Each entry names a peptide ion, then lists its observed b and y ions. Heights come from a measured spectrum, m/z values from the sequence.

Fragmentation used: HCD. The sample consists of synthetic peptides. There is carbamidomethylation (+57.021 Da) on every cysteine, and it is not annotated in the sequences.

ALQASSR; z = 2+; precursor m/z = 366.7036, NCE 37
175.119 87 y1
185.128 22 b2
262.151 28 y2
349.183 66 y3
420.220 100 y4
548.279 90 y5
661.363 4 y6

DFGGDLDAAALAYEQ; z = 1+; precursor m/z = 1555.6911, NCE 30
263.103 19 b2
377.146 37 b4
492.173 38 b5
605.257 86 b6
720.284 47 b7
791.321 59 b8
862.358 79 b9
933.395 100 b10
1046.479 42 b11
1117.516 25 b12

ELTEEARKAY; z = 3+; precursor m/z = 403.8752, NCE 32
182.081 43 y1
253.118 11 y2
304.679 11 y5^2
369.201 27 y6^2
381.213 4 y3
433.722 43 y7^2
484.246 82 y8^2
537.314 7 y4
608.352 43 y5
737.394 100 y6
866.437 29 y7
967.484 3 y8

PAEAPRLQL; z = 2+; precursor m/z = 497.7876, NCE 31
132.102 2 y1
169.097 42 b2
298.140 24 b3
369.177 8 b4
432.240 5 b8^2
529.346 2 y4
622.331 2 b6
626.398 49 y5
697.436 50 y6
826.478 92 y7
863.473 3 b8
897.515 100 y8